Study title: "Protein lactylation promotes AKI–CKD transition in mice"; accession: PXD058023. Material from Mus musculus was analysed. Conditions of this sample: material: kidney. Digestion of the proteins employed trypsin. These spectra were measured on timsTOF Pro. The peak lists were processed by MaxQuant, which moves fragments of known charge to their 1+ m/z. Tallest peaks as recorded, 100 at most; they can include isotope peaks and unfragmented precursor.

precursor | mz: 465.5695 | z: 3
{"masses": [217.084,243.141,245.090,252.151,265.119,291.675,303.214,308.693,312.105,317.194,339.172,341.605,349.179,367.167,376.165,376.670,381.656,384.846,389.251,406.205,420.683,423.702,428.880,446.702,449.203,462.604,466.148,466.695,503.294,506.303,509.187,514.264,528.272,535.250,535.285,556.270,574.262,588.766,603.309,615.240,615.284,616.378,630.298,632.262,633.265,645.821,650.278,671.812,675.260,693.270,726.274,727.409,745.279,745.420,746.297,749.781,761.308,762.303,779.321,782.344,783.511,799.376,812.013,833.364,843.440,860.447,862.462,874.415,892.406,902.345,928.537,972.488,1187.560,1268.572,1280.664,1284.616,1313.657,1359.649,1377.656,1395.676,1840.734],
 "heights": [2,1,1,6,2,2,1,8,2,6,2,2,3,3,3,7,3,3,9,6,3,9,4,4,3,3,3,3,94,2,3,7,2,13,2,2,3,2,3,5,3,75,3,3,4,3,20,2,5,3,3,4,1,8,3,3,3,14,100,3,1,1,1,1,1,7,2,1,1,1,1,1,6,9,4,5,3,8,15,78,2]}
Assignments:
y_2 +K(+86.04)R	389.251
y_3 +N	503.294
y_3 2+	252.151
y_4 +I	616.378
y_4 2+	308.693
y_5 +E	745.420
y_6 +D	860.447
b_3 +NKY	406.205
b_4 +E	535.250
b_5 +D	650.278
b_6 +E	779.321
b_7 +I	892.406
b_7 2+	446.702
y_5-H2O	727.409
b_5-H2O	632.262
b_6-H2O	761.308
First choice: NKYEDEINK(+86.04)R
How sure: 90%
Lower-ranked matches: none found
Mods: hydroxyisobutyrylation on K9; Chemical formula: C59H95N17O22; Monoisotopic mass: 1393.6838 Da; Error: +2.1 ppm; Explained intensity: 55%; Backbone bonds with an ion: 6 of 9; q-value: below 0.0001; Neutral mass: 1393.687 Da